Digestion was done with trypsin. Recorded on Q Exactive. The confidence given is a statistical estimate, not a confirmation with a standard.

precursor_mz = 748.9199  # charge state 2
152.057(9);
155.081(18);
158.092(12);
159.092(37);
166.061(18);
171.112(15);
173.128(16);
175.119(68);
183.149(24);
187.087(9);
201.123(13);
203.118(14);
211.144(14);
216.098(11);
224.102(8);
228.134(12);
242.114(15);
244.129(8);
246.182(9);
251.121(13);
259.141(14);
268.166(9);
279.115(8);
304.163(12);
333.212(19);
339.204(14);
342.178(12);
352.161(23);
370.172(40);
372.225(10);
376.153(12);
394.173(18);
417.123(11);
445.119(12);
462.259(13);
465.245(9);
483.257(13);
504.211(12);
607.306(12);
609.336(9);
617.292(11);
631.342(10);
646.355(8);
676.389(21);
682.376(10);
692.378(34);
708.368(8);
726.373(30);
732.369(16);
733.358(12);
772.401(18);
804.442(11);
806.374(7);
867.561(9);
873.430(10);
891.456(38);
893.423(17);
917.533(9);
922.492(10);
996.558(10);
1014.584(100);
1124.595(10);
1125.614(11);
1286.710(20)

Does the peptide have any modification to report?
No modification to report.

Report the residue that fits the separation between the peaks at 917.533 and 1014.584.
Gap: 97.051 | Match: proline (P) | Residue mass: 97.053

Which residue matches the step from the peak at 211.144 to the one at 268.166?
Taking the difference yields 57.022, in agreement with glycine (G), residue mass 57.021.

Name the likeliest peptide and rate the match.
1. LPGSQPLQTLESVK (99%)

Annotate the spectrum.
1014.584,y9
370.172,int PGSQ
692.378,y13(2+)
183.149,a2
676.389,y6
1286.710,y12
333.212,y3
242.114,int PGS
339.204,int QPL
211.144,b2
483.257,b5
462.259,y4
804.442,y7
1125.614,y10-NH3
682.376,int PLQTLE
922.492,b9
268.166,b3
246.182,y2
917.533,y8
465.245,b5-H2O
224.102,int PGS-H2O

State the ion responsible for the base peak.
Ion: y9. m/z: 1014.584. Corresponds to the last 9 residues (PLQTLESVK), charge 1+.

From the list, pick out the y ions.
y2, y3, y4, y6, y7, y8, y9, y12 and y13.

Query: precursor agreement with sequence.
We calculate m/z 748.9196, so the error is +0.4 ppm.